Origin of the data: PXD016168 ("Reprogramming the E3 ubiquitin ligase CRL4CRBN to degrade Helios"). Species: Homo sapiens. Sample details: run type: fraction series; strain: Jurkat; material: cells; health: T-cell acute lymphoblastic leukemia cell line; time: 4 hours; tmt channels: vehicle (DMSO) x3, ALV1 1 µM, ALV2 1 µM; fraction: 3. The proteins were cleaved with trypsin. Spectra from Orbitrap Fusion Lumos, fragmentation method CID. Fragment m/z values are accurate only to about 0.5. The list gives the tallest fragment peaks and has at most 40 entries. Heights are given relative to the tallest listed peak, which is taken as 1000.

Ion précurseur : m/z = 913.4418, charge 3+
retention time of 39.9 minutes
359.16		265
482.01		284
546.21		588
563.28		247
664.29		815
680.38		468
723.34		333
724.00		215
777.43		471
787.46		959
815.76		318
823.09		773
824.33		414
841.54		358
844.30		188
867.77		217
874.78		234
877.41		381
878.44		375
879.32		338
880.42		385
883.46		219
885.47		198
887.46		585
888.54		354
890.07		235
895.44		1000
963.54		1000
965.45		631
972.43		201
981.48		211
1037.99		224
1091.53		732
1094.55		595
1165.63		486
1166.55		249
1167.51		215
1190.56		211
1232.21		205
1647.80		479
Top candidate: (tmt)-EPHSPADQPEQQAESTLTSAETR
ID confidence: 99%
Modified residues: a TMT 6/10/11-plex tag on the N-terminus | Theoretical neutral mass: 2737.2994 Da | Intensity explained: 63% | Backbone bonds with an ion: 12 of 22 | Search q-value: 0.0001 | Measured neutral mass: 2737.304 Da | Residues the ladder does not order: P2-S4, P5-D7, P9-Q11, T16-L17, S19-E21, T22-R23
Ions assigned:
359.16  b1+
563.28  y5+
664.29  y6+
680.38  b4+
723.34  b11++
777.43  y7+ or b5+
787.46  b12++
823.09  b13++
878.44  y8+
887.46  b14++
963.54  b7+
965.45  y9+
972.43  b16-H2O++ or y18-H2O++
981.48  y18++ or b16++
1037.99  b17++
1091.53  b8+
1094.55  y10+
1165.63  y11+
1166.55  y11+ isotope
1190.56  y22++
1232.21  b21++
1647.80  y15+